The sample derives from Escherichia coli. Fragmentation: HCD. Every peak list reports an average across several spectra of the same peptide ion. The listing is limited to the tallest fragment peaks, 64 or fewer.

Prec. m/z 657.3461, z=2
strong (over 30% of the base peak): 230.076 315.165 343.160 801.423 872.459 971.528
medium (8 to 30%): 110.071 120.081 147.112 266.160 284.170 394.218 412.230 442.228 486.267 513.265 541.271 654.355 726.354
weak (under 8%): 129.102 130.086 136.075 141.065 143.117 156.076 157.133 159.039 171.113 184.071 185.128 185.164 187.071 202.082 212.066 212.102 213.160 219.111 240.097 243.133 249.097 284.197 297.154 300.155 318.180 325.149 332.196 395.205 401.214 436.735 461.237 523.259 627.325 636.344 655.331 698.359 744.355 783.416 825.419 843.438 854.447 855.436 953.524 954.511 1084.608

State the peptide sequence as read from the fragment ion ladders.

A precursor at m/z 657.3461 with charge 2+ means a neutral mass of 1312.678 Da.

Here is the y series, read from the C-terminus and starting from water plus a proton (19.018):
y1 147.112: +128.094 = K
y2 284.170: +137.058 = H
y3 412.230: +128.060 = Q
y4 541.271: +129.041 = E
y5 654.355: +113.084 = L/I
y6 801.423: +147.068 = F
y7 872.459: +71.036 = A
y8 971.528: +99.069 = V
y9 1084.608: +113.080 = L/I
Between the last y ion and the whole peptide (MH+): 229.08 = a gap (could be D + N, in either order)

From the N-terminus, the b series, with one proton (1.007) as its origin:
b1 159.039: +158.032 = D with the terminal +43.01
b2 230.076: +71.037 = A
b3 343.160: +113.084 = L/I
b4 442.228: +99.068 = V
b5 513.265: +71.037 = A

matched_peptide = (carb)-DALVAFLEQHK; calculated_mass = 1312.678 Da. The masses do not tell L from I, so that choice is not read from the ladders.

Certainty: 99%
Labelled peaks: 343.160 b3, 230.076 b2, 872.459 y7, 971.528 y8, 801.423 y6, 315.165 a3, 442.228 b4, 284.170 y2, 654.355 y5, 541.271 y4, 266.160 y2-H2O, 513.265 b5, 120.081 imm(F), 412.230 y3, 147.112 y1, 110.071 imm(H), 486.267 y8^2, 394.218 y3-H2O, 202.082 a2, 185.164 internal-LV-CO, 129.102 y1-H2O, 395.205 y3-NH3, 212.066 b2-H2O, 159.039 b1, 436.735 y7^2, 854.447 y7-H2O, 157.133 internal-AL-CO, 401.214 y6^2, 185.128 internal-AL, 171.113 internal-VA, 523.259 y4-H2O, 130.086 y1-NH3, 143.117 internal-VA-CO, 213.160 internal-LV, 953.524 y8-H2O, 855.436 y7-NH3, 219.111 internal-AF, 325.149 b3-H2O, 284.197 internal-ALV, 636.344 y5-H2O, 461.237 internal-AFLE, 243.133 internal-LE, 783.416 y6-H2O, 318.180 internal-VAF, 332.196 internal-AFL, 1084.608 y9, 954.511 y8-H2O isotope